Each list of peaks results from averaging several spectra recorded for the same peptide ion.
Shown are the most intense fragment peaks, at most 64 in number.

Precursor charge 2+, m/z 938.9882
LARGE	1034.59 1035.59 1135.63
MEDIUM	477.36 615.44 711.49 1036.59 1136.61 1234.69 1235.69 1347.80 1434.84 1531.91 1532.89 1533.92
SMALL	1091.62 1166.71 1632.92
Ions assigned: 477.36 (y(5)), 615.44 (a(6)), 711.49 (y(7)), 1034.59 (y(10)), 1035.59 (y(10) iso1), 1135.63 (y(11)), 1136.61 (y(11) iso1), 1166.71 (b(11)), 1234.69 (y(12)), 1235.69 (y(12) iso1), 1347.80 (y(13)), 1434.84 (y(14)), 1531.91 (y(15)), 1532.89 (y(15) iso1), 1632.92 (y(16))
Sequence: FPTPSLVTPPEYASVGSK (99%)
PTMs: none
Elemental formula: C87H133N19O27
Theoretical neutral mass: 1875.9618 Da

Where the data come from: Sample origin: Zea mays. Precursors were fragmented using HCD. Fragment tolerance: 0.5 m/z.